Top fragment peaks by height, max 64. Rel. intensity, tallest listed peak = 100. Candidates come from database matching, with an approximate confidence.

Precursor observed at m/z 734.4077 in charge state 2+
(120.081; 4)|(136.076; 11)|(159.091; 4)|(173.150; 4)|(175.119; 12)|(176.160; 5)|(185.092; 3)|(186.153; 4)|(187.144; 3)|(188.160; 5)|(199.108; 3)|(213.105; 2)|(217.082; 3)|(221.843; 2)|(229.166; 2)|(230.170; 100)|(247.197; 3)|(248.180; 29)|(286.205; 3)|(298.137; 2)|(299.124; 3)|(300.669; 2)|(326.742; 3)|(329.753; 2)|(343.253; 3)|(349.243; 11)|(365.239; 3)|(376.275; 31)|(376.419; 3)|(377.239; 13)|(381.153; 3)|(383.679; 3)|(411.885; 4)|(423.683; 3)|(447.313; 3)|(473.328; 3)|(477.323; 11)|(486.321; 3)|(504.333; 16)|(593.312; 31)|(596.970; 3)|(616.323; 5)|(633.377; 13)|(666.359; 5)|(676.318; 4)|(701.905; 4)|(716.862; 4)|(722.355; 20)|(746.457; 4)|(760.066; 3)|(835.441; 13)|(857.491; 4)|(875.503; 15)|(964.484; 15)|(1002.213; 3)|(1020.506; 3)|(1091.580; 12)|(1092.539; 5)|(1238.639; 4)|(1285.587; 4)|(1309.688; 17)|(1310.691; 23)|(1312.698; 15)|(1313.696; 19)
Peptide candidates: {"[TMT6plex]-FTDELEQK[TMT6plex]": 0.99}
Molecular formula: C60[13C]8H108N12[15N]2O21
Error: -1.0 ppm
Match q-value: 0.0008
Species: Homo sapiens
Measured neutral mass: 1466.801 Da
Stretches of unproven order: T2-D3
Assigned peaks: imm. F 120.081; intact tag 230.170; a1 349.243; y1 376.275; b1 377.239; y2-H2O 486.321; y2 504.333; b3 593.312; y3 633.377; b4 722.355; y4 746.457; b5 835.441; y5-H2O 857.491; y5 875.503; b6 964.484; y7 1091.580; b7 1092.539

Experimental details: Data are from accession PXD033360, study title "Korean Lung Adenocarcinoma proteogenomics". Taxon: Homo sapiens. The sample: material: lung tissue; clinical group: never-smoker lung adenocarcinoma without EGFR or ALK alteration; extract: tryptic peptides, high-pH reversed-phase fraction, global proteome; fraction: 7. Proteins were subjected to digestion with trypsin. Instrument used: Q Exactive. Fragmentation used: HCD.